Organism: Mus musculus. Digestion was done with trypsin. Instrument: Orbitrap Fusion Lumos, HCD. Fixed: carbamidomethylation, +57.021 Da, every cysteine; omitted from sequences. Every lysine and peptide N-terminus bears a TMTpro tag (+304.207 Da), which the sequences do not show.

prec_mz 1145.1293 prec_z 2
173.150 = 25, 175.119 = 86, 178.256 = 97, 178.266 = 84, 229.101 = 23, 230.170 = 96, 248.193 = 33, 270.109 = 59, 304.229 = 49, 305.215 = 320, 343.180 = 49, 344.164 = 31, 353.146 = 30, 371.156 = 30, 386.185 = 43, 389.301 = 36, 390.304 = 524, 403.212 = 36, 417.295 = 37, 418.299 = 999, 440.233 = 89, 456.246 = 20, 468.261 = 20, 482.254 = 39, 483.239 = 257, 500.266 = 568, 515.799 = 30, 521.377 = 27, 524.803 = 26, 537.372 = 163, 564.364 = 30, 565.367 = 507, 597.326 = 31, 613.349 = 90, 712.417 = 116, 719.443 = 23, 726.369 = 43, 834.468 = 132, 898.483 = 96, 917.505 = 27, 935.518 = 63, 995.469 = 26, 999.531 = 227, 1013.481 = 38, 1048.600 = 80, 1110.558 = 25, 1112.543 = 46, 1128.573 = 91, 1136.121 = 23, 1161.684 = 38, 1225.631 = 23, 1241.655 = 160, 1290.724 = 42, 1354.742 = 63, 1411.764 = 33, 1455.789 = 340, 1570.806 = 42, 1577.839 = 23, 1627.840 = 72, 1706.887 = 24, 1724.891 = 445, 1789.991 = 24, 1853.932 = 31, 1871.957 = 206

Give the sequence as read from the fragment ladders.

With a charge of 2+, the precursor at m/z 1145.1293 amounts to 2288.244 Da as a neutral molecule.

y series, reading in from the C-terminus, initial value water plus a proton (19.018):
y1 175.119: +156.101 = R
y3 403.212: +228.093 = a mass that would fit D + L/I, or E + V, or M + P, or N + N
y4 500.266: +97.054 = P
y5 613.349: +113.083 = L/I
y6 712.417: +99.068 = V
y(n) 898.483: +186.066 = a mass that would fit W, or A + D, or E + G
y(n) 999.531: +101.048 = T
y(n) 1128.573: +129.042 = E
y(n) 1241.655: +113.082 = L/I
y(n) 1354.742: +113.087 = L/I
y(n) 1455.789: +101.047 = T
y(n) 1570.806: +115.017 = D
y(n) 1627.840: +57.034 = G
y(n) 1724.891: +97.051 = P
y(n) 1871.957: +147.066 = F
What remains between the final y ion and the whole peptide (MH+)? 417.29 = L/I with the terminal +304.21

b-ion ladder, read starting at the N-terminus, from a single proton (1.007):
b1 418.299: +417.292 = L/I with the terminal +304.21
b2 565.367: +147.068 = F
b4 719.443: +154.076 = a mass that would fit G + P
b5 834.468: +115.025 = D
b6 935.518: +101.050 = T
b7 1048.600: +113.082 = L/I
b8 1161.684: +113.084 = L/I
b9 1290.724: +129.040 = E
b(n) 1577.839: +287.115 = a mass that would fit T + W
b(n) 1789.991: +212.152 = a mass that would fit L/I + V

That gives LFPGDTLLET[186.066]VLP[228.093]R; these steps do not settle the rest. Leu and Ile weigh the same, so both are written L.

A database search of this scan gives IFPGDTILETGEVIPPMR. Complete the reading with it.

The gap of 186.066 is GE, calculated 186.064.
The gap of 228.093 is PM, calculated 228.093.
Peptide mass: 2288.241 Da (calculated).

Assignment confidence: very strong
Peaks accounted for:
m/z 175.119: y1
m/z 229.101: int PM
m/z 270.109: int PGD
m/z 305.215: intact tag
m/z 371.156: int PGDT
m/z 386.185: y3-NH3
m/z 390.304: a1
m/z 403.212: y3
m/z 418.299: b1
m/z 482.254: y4-H2O
m/z 483.239: y4-NH3
m/z 500.266: y4
m/z 537.372: a2
m/z 565.367: b2
m/z 597.326: int PGDTIL
m/z 613.349: y5
m/z 712.417: y6
m/z 719.443: b4
m/z 834.468: b5
m/z 898.483: y8
m/z 917.505: b6-H2O
m/z 935.518: b6
m/z 999.531: y9
m/z 1048.600: b7
m/z 1110.558: y10-H2O
m/z 1128.573: y10
m/z 1136.121: prec-H2O++
m/z 1161.684: b8
m/z 1241.655: y11
m/z 1290.724: b9
m/z 1354.742: y12
m/z 1455.789: y13
m/z 1570.806: y14
m/z 1577.839: b12
m/z 1627.840: y15
m/z 1706.887: y16-H2O
m/z 1724.891: y16
m/z 1789.991: b14
m/z 1853.932: y17-H2O
m/z 1871.957: y17